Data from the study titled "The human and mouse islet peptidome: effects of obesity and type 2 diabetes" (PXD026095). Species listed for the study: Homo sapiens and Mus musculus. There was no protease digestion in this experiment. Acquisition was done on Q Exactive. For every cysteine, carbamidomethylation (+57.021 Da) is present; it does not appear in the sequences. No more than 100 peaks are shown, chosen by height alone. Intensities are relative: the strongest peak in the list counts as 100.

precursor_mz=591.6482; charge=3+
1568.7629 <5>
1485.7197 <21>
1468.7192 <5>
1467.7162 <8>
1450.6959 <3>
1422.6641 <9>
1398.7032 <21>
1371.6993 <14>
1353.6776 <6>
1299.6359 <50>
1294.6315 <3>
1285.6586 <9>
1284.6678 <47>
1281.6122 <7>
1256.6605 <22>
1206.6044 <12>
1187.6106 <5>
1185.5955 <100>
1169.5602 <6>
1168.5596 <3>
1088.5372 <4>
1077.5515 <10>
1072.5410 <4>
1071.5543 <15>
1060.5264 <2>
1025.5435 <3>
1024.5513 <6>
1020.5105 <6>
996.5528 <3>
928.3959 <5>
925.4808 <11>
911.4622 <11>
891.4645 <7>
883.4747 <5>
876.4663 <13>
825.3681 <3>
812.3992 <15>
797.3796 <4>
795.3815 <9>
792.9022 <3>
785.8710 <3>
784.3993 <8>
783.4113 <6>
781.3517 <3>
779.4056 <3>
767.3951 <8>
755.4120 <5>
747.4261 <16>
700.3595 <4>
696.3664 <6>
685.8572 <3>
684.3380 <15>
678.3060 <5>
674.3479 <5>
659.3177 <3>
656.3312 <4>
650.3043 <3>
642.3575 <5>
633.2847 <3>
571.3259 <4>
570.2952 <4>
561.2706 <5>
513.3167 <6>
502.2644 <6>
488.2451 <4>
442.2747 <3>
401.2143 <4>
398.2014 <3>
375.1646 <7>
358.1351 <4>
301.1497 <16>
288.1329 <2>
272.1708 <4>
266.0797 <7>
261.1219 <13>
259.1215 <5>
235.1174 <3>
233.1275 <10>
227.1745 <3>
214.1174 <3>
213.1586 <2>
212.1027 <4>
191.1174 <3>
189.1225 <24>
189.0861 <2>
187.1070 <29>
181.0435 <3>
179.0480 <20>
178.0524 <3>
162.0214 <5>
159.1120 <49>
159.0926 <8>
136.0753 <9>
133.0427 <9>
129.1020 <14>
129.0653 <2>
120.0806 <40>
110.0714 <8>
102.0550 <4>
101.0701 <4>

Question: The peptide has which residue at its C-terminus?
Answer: Alanine, written A.

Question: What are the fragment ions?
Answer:
Q immonium 101.0701
Y immonium 136.0753
a2 159.1120
b2 187.1070
y2 189.1225
b3 301.1497
int(NPY) 375.1646
b4 398.2014
int(NPYL) 488.2451
int(PYLQ) 502.2644
b5 561.2706
b6-H2O 656.3312
b6 674.3479
b7-H2O 784.3993
b14(2+) 792.9022
b11 1256.6605
b12-H2O 1353.6776
b12 1371.6993
b13-H2O 1467.7162
b13-H2O isotope 1468.7192
b13 1485.7197

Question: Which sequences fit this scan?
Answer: SVNPYLQGQRLDNVVA
P(correct): 99%

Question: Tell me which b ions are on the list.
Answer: b2, b3, b4, b5, b6, b11, b12, b13 and b14.

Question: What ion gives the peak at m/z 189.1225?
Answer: The ion y2 gives the peak at m/z 189.1225; it corresponds to the last 2 residues (VA), charge 1+.

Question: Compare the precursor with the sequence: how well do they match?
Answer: The theoretical m/z is 591.6478, which gives an error of +0.6 ppm.